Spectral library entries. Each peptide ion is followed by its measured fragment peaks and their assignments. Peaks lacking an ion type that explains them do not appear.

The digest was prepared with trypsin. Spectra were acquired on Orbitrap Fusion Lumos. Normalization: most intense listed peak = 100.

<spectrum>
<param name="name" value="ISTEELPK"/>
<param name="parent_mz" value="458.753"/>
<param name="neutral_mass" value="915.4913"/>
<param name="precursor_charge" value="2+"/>
<mass>102.054 129.102 130.086 147.112 161.092 171.076 173.128 183.112 189.086 201.123 203.102 211.143 213.086 226.154 231.096 241.082 243.131 244.165 259.093 300.119 318.130 342.130 354.165 357.248 360.139 372.174 447.171 468.281 473.227 486.291 532.263 542.242 560.258 597.325 615.333 716.381 785.403 803.413</mass>
<abundance>3 10 3 8 2 4 27 3 5 16 4 2 3 14 8 2 2 100 7 6 3 2 2 18 16 4 25 3 5 14 5 5 9 3 15 43 4 94</abundance>
<ion>"imm(E)" "y1-H2O" "y1-NH3" "y1" "ST-CO internal" "ST-H2O internal" "a2" "b2-H2O" "ST internal" "b2" "TE-CO internal" "LP internal" "TE-H2O internal" "y2-H2O" "TE internal" "EE-H2O internal" "EL internal" "y2" "EE internal" "STE-H2O internal" "STE internal" "TEE-H2O internal" "EEL-H2O internal" "y3" "TEE internal" "EEL internal" "STEE internal" "y4-H2O" "TEEL internal" "y4" "a5" "b5-H2O" "b5" "y5-H2O" "y5" "y6" "y7-H2O" "y7"</ion>
</spectrum>
How sure: 99%